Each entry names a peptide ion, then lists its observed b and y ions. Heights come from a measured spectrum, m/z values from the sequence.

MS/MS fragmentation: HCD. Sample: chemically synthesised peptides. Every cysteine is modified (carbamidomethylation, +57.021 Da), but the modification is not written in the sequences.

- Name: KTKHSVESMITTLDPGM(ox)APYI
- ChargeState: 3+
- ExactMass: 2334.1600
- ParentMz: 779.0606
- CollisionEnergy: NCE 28
ProductMz,Relative (%),Ion
132.102,11,y1
295.165,35,y2
392.218,100,y3
463.255,17,y4
514.763,14,b9++
571.305,28,b10++
621.829,15,b11++
672.353,13,b12++
728.895,13,b13++
764.365,26,y7
786.409,63,b14++
863.446,26,b16++
879.392,5,y8
897.479,5,b8
936.963,38,b17++
972.482,78,b18++
1028.519,9,b9
1102.540,11,b20++
1141.603,12,b10

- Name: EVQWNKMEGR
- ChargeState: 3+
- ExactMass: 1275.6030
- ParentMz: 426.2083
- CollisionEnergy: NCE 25
ProductMz,Relative (%),Ion
175.119,7,y1
229.118,5,b2
232.140,17,y2
310.663,12,y5++
361.183,30,y3
367.684,49,y6++
460.724,100,y7++
492.223,32,y4
524.753,41,y8++
620.318,12,y5
734.361,11,y6

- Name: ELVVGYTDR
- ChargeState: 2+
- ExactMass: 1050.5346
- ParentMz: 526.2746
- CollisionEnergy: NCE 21
ProductMz,Relative (%),Ion
175.119,1,y1
243.134,31,b2
290.146,2,y2
342.202,26,b3
355.677,9,y6++
391.194,15,y3
405.211,11,y7++
441.271,9,b4
461.753,1,y8++
498.292,2,b5
554.257,13,y4
611.278,100,y5
661.356,1,b6
710.347,60,y6
809.415,28,y7

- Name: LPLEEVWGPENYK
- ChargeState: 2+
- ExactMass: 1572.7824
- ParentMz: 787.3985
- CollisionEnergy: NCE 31
ProductMz,Relative (%),Ion
147.113,19,y1
211.144,100,b2
310.176,13,y2
324.228,11,b3
424.219,11,y3
453.271,14,b4
582.313,22,b5
650.314,26,y5
681.382,16,b6
707.336,67,y6
730.856,36,y12++
867.461,10,b7
893.415,71,y7
924.483,10,b8
992.484,34,y8
1121.526,25,y9
1250.569,24,y10
1363.653,22,y11

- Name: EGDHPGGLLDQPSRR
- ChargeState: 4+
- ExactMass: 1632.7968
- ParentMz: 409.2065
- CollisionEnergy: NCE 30
ProductMz,Relative (%),Ion
175.119,16,y1
258.156,15,y4++
291.163,3,y7+++
322.185,89,y5++
379.699,76,y6++
399.223,8,y11+++
436.241,100,y7++
439.157,1,b4
492.783,8,y8++
502.259,1,y14+++
515.305,9,y4
521.294,12,y9++
549.804,21,y10++
598.331,33,y11++
643.363,3,y5

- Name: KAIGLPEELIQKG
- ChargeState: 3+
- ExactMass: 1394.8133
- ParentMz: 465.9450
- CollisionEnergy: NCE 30
ProductMz,Relative (%),Ion
200.139,2,b2
204.134,34,y2
223.142,5,y4++
279.684,6,y5++
290.694,5,b6++
313.223,8,b3
332.193,23,y3
344.205,1,y6++
370.245,20,b4
419.737,4,b8++
445.277,33,y4
457.253,40,y8++
476.279,1,b9++
483.329,100,b5
513.795,1,y9++
558.361,19,y5
580.382,3,b6
687.404,13,y6
709.424,15,b7
816.446,6,y7
838.467,19,b8
913.499,3,y8
951.551,5,b9
1064.635,1,b10

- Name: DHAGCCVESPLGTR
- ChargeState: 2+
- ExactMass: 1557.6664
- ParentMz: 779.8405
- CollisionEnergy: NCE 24
ProductMz,Relative (%),Ion
175.119,24,y1
253.093,100,b2
324.130,43,b3
333.188,6,y3
381.152,8,b4
541.182,8,b5
543.325,17,y5
630.357,26,y6
722.327,44,y13++
759.400,18,y7
800.281,16,b7
858.468,5,y8
929.324,18,b8
1016.356,8,b9
1018.499,20,y9
1235.551,66,y11
1306.588,78,y12
1384.562,5,b13

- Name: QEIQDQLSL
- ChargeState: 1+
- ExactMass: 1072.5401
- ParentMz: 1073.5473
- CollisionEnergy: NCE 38
ProductMz,Relative (%),Ion
219.134,8,y2
258.108,100,b2
371.193,69,b3
614.278,12,b5

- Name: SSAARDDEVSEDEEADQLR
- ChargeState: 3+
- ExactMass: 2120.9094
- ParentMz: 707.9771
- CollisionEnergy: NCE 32
ProductMz,Relative (%),Ion
175.071,10,b2
175.119,22,y1
246.108,2,b3
288.203,14,y2
416.262,31,y3
416.675,7,b8++
466.209,5,b9++
473.247,5,b5
509.725,7,b10++
531.289,41,y4
574.247,2,b11++
588.274,3,b6
602.326,77,y5
631.760,5,b12++
703.301,19,b7
731.368,58,y6
832.343,100,b8
860.411,38,y7
931.412,68,b9
974.430,7,y17++
975.438,61,y8
1018.444,23,b10
1104.480,15,y9
1147.486,14,b11
1191.512,27,y10
1262.513,12,b12
1391.556,5,b13

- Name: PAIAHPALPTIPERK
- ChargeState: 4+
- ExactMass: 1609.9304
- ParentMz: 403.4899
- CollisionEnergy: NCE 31
ProductMz,Relative (%),Ion
147.113,1,y1
152.111,1,y2++
169.097,10,b2
245.642,3,b5++
265.158,35,y4++
282.181,8,b3
303.214,5,y2
329.687,24,b7++
353.218,3,b4
386.229,57,b8++
420.751,3,y7++
432.257,9,y3
434.756,9,b9++
485.279,7,b10++
490.277,17,b5
505.300,1,y14+++
529.309,100,y4
587.330,1,b6
642.393,3,y5
658.367,6,b7
743.441,4,y6
771.451,24,b8
840.494,2,y7
969.552,2,b10

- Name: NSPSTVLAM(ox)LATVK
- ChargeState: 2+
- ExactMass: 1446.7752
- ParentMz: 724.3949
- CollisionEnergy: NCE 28
ProductMz,Relative (%),Ion
147.113,6,y1
202.082,12,b2
246.181,5,y2
299.135,4,b3
347.229,10,y3
386.167,1,b4
418.266,5,y4
431.757,1,y8++
487.215,1,b5
531.350,3,y5
586.283,3,b6
623.857,100,y12++
667.373,6,y13++
678.385,7,y6
699.367,3,b7
749.423,24,y7
770.404,1,b8
862.507,34,y8
961.575,13,y9
1062.623,9,y10
1101.561,1,b11
1149.655,9,y11
1246.708,16,y12